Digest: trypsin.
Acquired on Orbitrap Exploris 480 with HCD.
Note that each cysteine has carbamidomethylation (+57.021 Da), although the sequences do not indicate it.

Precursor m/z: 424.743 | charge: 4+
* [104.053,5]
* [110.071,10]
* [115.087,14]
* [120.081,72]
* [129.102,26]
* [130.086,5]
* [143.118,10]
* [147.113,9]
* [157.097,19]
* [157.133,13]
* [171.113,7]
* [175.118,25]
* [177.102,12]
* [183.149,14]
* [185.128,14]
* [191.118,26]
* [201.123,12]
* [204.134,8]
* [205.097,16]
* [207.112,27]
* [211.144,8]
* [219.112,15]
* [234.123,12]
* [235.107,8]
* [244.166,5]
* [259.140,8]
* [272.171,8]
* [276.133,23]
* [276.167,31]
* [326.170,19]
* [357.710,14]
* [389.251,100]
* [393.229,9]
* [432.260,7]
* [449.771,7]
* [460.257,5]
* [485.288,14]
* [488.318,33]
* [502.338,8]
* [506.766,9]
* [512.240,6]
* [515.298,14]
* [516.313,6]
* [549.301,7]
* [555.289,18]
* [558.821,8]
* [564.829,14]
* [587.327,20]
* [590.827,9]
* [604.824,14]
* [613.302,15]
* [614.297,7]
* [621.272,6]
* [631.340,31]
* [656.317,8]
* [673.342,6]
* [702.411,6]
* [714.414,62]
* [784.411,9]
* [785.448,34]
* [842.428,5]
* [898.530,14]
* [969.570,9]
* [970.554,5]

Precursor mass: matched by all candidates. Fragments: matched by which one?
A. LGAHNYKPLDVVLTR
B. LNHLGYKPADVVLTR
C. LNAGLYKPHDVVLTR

Answer: A (LGAHNYKPLDVVLTR). A count of matched b and y ions gives 10 for A, 7 for B and 7 for C.

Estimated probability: 99%
Explained peaks:
- 175.118: y(1)
- 276.167: y(2)
- 389.251: y(3)
- 488.318: y(4)
- 702.411: y(6)
- 171.113: b(2)
- 656.317: b(6)
- 784.411: b(7)
- 555.289: b(10)^2
- 604.824: b(11)^2
- 259.140: y(2)-NH3
- 143.118: a(2)
- 326.170: internal-PLD
- 110.071: imm. H
Probable co-eluting peptide: VGFALAPDKGLGK, charge 3, m/z 424.91; its peaks: y(1) 147.113, b(2) 157.097, y(2) 204.134, y(5) 502.338, y(7) 714.414, y(8) 785.448, y(9) 898.530, y(10) 969.570